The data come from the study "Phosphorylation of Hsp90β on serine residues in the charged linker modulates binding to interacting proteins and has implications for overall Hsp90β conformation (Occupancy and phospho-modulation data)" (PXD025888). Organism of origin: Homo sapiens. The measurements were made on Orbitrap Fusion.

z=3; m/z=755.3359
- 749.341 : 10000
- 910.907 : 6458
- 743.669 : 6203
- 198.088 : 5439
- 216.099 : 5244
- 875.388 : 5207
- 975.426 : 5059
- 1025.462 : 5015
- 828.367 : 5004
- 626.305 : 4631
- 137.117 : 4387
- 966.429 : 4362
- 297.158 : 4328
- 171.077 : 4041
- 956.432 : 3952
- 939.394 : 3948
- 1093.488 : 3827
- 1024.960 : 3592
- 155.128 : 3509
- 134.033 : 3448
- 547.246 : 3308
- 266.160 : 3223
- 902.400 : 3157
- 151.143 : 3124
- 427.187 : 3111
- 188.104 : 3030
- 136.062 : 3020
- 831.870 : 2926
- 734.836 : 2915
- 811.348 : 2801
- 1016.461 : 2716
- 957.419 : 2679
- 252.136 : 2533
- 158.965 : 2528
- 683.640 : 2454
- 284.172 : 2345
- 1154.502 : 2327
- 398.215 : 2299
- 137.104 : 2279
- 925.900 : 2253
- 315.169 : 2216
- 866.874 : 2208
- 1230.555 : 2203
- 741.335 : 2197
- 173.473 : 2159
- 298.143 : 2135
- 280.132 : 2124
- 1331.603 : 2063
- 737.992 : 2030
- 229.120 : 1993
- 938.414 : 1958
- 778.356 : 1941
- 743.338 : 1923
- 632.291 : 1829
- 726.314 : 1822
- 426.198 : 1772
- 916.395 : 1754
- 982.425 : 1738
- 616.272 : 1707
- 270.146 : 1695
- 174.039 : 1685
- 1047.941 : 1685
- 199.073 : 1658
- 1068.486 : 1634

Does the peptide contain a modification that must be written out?
Yes, it bears a heavy SILAC label on K20.

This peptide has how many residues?
Residue count: 20.

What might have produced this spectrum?
1. QSVEASGHHTHHQSDNNNEK[Label:13C(6)15N(2)] (confident)

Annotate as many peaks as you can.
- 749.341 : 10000 precursor-H2O(3+)
- 910.907 : 6458 y(16)(2+)
- 743.669 : 6203 ?
- 198.088 : 5439 b(2)-H2O
- 216.099 : 5244 b(2)
- 875.388 : 5207 y(15)(2+)
- 975.426 : 5059 y(17)(2+)
- 1025.462 : 5015 y(18)(2+) isotope
- 828.367 : 5004 y(7)
- 626.305 : 4631 y(5)
- 137.117 : 4387 y(1)-H2O
- 966.429 : 4362 y(17)-H2O(2+)
- 297.158 : 4328 b(3)-H2O
- 171.077 : 4041 ?
- 956.432 : 3952 y(8)
- 939.394 : 3948 y(8)-NH3
- 1093.488 : 3827 y(9)
- 1024.960 : 3592 y(18)(2+)
- 155.128 : 3509 y(1)
- 134.033 : 3448 ?
- 547.246 : 3308 y(9)(2+)
- 266.160 : 3223 y(2)-H2O
- 902.400 : 3157 y(16)-NH3(2+)
- 151.143 : 3124 ?
- 427.187 : 3111 b(4)-NH3
- 188.104 : 3030 a(2)
- 136.062 : 3020 ?
- 831.870 : 2926 y(14)(2+)
- 734.836 : 2915 y(12)(2+)
- 811.348 : 2801 y(7)-NH3
- 1016.461 : 2716 b(10)-H2O
- 957.419 : 2679 y(8) isotope
- 252.136 : 2533 ?
- 158.965 : 2528 ?
- 683.640 : 2454 y(18)(3+)
- 284.172 : 2345 y(2)
- 1154.502 : 2327 b(11)-NH3
- 398.215 : 2299 y(3)
- 137.104 : 2279 ?
- 925.900 : 2253 ?
- 315.169 : 2216 b(3)
- 866.874 : 2208 y(15)-NH3(2+)
- 1230.555 : 2203 y(10)
- 741.335 : 2197 y(6)
- 173.473 : 2159 ?
- 298.143 : 2135 b(3)-NH3
- 280.132 : 2124 ?
- 1331.603 : 2063 y(11)
- 737.992 : 2030 ?
- 229.120 : 1993 int. VE
- 938.414 : 1958 y(8)-H2O
- 778.356 : 1941 b(8)-H2O
- 743.338 : 1923 ?
- 632.291 : 1829 ?
- 726.314 : 1822 y(12)-NH3(2+)
- 426.198 : 1772 b(4)-H2O
- 916.395 : 1754 b(9)-NH3
- 982.425 : 1738 b(18)-NH3(2+)
- 616.272 : 1707 ?
- 270.146 : 1695 ?
- 174.039 : 1685 ?
- 1047.941 : 1685 ?
- 199.073 : 1658 b(2)-NH3
- 1068.486 : 1634 y(19)(2+)